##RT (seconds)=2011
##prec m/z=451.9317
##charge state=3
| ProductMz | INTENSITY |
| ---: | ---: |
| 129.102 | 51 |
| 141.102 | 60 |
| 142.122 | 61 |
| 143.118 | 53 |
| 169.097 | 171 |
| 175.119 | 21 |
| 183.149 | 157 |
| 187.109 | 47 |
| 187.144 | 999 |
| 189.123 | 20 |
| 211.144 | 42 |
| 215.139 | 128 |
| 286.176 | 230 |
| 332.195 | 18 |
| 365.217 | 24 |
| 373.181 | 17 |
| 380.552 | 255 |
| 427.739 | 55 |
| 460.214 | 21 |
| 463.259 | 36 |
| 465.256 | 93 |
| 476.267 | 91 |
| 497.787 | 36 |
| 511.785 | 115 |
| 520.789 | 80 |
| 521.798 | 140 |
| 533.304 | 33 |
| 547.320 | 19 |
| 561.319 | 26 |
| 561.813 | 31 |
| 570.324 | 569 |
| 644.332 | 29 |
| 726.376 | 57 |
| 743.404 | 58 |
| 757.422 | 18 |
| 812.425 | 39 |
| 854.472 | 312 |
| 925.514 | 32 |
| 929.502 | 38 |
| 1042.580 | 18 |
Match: TIPITREEKPAV (good)
Calculated mass: 1352.7664 Da | Precursor error: +5.1 ppm | Bond coverage: 5 of 11 | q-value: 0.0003 | Source protein: Alpha-crystallin B chain (CRYAB, P02511) | Residues whose order the peaks leave open: T1-I2, T5-K9, A11-V12
Fragment matches: y2 at 189.123; y3 at 286.176; y8 at 929.502; y8 2+ at 465.256; y9 at 1042.580; y9 2+ at 521.798; y10 2+ at 570.324; y10 3+ at 380.552; b2 at 215.139; y10-H2O 2+ at 561.319; y10-NH3 2+ at 561.813; a2 at 187.144; internal PA-CO at 141.102; internal PA at 169.097; internal IP-CO at 183.149; internal IP at 211.144; internal PITREE at 726.376

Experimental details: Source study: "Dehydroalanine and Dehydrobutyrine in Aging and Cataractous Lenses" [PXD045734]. The specimen is from Homo sapiens. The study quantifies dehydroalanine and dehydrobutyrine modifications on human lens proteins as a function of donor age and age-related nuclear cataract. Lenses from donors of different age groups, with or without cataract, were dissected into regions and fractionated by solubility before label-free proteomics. Sample details: material: lens fiber cells; extract: urea-insoluble fraction; lens region: cortex. Digestion enzyme: trypsin. The measurements used Q Exactive as the mass spectrometer and HCD for fragmentation.